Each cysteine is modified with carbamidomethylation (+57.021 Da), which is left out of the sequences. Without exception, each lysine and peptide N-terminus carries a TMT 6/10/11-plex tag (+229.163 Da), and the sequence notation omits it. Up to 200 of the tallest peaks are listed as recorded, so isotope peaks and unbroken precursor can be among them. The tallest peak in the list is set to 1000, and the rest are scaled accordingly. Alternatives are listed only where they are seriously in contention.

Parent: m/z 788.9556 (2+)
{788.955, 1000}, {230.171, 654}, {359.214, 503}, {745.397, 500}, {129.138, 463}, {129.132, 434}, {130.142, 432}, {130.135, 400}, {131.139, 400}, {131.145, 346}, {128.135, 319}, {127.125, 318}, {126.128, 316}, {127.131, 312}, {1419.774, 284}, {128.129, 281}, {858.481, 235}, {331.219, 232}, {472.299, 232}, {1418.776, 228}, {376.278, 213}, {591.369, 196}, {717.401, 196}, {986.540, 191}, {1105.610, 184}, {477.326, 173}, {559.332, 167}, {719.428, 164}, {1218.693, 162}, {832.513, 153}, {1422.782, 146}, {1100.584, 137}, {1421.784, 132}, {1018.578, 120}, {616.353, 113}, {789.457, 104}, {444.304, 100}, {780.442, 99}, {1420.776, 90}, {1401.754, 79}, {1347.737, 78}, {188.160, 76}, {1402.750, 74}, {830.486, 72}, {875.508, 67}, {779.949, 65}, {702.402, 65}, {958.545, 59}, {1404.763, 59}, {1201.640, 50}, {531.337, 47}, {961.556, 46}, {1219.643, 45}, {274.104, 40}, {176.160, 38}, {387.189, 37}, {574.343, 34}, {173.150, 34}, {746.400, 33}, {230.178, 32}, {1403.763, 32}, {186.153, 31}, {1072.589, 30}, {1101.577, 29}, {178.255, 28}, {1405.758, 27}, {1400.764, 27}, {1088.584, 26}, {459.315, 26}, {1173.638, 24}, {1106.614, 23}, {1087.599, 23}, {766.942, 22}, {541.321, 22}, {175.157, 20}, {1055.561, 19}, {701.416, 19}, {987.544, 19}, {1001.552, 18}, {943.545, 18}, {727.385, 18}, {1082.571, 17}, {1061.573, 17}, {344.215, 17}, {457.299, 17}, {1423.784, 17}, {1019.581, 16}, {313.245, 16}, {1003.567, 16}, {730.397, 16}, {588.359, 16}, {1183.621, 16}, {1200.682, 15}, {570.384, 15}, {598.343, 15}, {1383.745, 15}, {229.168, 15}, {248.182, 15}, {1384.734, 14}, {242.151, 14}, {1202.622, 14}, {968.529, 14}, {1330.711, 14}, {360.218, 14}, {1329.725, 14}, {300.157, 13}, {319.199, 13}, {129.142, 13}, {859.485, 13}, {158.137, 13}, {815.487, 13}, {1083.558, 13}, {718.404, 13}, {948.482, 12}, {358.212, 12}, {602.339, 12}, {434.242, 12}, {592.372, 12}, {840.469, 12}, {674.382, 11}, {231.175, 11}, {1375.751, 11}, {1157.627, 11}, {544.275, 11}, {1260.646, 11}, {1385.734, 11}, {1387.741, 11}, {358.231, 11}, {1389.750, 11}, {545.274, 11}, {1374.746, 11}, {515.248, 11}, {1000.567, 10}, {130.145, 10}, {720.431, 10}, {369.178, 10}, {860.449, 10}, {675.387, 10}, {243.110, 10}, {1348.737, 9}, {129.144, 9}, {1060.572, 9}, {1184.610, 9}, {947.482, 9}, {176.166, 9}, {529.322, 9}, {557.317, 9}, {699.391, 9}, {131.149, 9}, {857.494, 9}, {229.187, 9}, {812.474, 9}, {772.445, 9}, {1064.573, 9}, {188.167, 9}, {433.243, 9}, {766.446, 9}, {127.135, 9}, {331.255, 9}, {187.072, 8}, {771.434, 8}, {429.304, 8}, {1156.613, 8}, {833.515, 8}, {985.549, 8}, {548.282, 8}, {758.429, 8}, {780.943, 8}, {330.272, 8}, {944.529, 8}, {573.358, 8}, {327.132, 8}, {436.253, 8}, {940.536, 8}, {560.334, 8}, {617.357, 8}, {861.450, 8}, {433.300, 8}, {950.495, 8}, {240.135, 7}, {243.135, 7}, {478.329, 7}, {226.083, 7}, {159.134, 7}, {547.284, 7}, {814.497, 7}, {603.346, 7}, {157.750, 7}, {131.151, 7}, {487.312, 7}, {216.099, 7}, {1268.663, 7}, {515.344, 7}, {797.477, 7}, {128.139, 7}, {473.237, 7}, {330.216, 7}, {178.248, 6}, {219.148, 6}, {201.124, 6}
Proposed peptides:
  ELSGELQNTK (confidence 99%)
Formula: C62[13C]8H119N15[15N]2O23; Theoretical neutral mass: 1575.8874 Da; Explained intensity: 82%; Species: Desulfitobacterium hafniense; Precursor neutral mass: 1575.897 Da; Stretches of unproven order: none
Fragment ions: 376.278 = y1, 477.326 = y2, 591.369 = y3, 719.428 = y4, 832.513 = y5, 961.556 = y6, 1018.578 = y7, 1105.610 = y8, 1218.693 = y9, 359.214 = b1, 472.299 = b2, 559.332 = b3, 616.353 = b4, 745.397 = b5, 858.481 = b6, 986.540 = b7, 1100.584 = b8, 1201.640 = b9, 459.315 = y2-H2O, 573.358 = y3-H2O, 574.343 = y3-NH3, 701.416 = y4-H2O, 702.402 = y4-NH3, 814.497 = y5-H2O, 815.487 = y5-NH3, 943.545 = y6-H2O, 944.529 = y6-NH3, 1000.567 = y7-H2O, 1001.552 = y7-NH3, 1087.599 = y8-H2O, 1088.584 = y8-NH3, 1200.682 = y9-H2O, 541.321 = b3-H2O, 598.343 = b4-H2O, 727.385 = b5-H2O, 840.469 = b6-H2O, 968.529 = b7-H2O, 1082.571 = b8-H2O, 1083.558 = b8-NH3, 1183.621 = b9-H2O, 1184.610 = b9-NH3, 331.219 = a1, 444.304 = a2, 531.337 = a3, 588.359 = a4, 717.401 = a5, 830.486 = a6, 958.545 = a7, 1072.589 = a8, 1173.638 = a9, 779.949 = p-H2O++, 780.442 = p-NH3++, 788.955 = p++, 187.072 = int(GE), 201.124 = int(LS), 216.099 = int(NT), 242.151 = int(LQ), 243.110 = int(QN), 243.135 = int(EL), 274.104 = int(SGE), 300.157 = int(GEL), 387.189 = int(LSGE), 230.171 = tag ion, 126.128 = tag reporter, 127.125 = tag reporter, 127.131 = tag reporter, 127.135 = tag reporter, 128.129 = tag reporter, 128.135 = tag reporter, 128.139 = tag reporter, 129.132 = tag reporter, 129.138 = tag reporter, 129.142 = tag reporter, 129.144 = tag reporter, 130.135 = tag reporter, 130.142 = tag reporter, 130.145 = tag reporter, 131.139 = tag reporter, 131.145 = tag reporter, 131.149 = tag reporter, 131.151 = tag reporter, 231.175 = tag ion iso1, 360.218 = b1 iso1, 478.329 = y2 iso1, 560.334 = b3 iso1, 592.372 = y3 iso1, 617.357 = b4 iso1, 718.404 = a5 iso1, 720.431 = y4 iso1, 746.400 = b5 iso1, 780.943 = p-NH3++ iso1, 789.457 = p++ iso1, 833.515 = y5 iso1, 859.485 = b6 iso1, 987.544 = b7 iso1, 1019.581 = y7 iso1, 1106.614 = y8 iso1

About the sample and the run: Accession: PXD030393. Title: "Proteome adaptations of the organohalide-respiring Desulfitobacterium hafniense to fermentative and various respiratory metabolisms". Biological source: Desulfitobacterium hafniense DCB-2. The digest was prepared with trypsin. Mass spectrometer Orbitrap Fusion Lumos, fragmentation HCD.